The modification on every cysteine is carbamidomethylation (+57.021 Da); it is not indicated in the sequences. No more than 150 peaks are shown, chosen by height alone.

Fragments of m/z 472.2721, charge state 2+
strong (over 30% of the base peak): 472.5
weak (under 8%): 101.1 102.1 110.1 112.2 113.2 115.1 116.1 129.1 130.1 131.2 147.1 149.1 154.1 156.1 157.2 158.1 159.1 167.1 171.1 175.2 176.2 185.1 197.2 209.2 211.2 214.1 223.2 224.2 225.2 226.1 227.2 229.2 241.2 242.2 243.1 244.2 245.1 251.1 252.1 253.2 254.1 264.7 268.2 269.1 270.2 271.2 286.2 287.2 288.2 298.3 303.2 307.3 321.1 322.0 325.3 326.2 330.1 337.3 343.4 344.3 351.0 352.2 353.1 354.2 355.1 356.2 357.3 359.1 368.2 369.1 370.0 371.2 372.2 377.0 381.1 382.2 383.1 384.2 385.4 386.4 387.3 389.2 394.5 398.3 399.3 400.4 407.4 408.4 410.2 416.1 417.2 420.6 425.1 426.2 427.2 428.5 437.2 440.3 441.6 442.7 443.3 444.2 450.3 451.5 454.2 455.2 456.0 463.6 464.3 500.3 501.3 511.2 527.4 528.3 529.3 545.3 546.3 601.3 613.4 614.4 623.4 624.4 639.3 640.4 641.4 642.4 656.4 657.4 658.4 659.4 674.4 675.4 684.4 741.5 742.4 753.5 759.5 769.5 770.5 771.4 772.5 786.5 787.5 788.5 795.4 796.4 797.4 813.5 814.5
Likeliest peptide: IREELQR [95%]
Intensity explained: 26% | Bond coverage: 6 of 6 | Measured neutral mass: 942.530 Da | Order not fixed by the main ion series: none
Matched peaks: y1-17 158.1, y1 175.2, b2-17 253.2, b2 270.2, y2-17 286.2, y2 303.2, b3-17 382.2, b3-17 M+1 383.1, y3-18 398.3, b3 399.3, b3 M+1 400.4, y6(2+) 416.1, p-18(2+) 463.6, y4-18 527.4, b4 528.3, b4 M+1 529.3, y4 545.3, y4 M+1 546.3, b5-18 623.4, b5 641.4, b5 M+1 642.4, y5-18 656.4, y5 674.4, y5 M+1 675.4, b6 769.5, y6-17 813.5, y6-17 M+1 814.5

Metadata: Derived from Trypanosoma brucei. The enzyme used for digestion was trypsin. The fragmentation method was HCD, and the measurements were made on Orbitrap Fusion Lumos. MS2 resolution: low (0.5 m/z tolerance).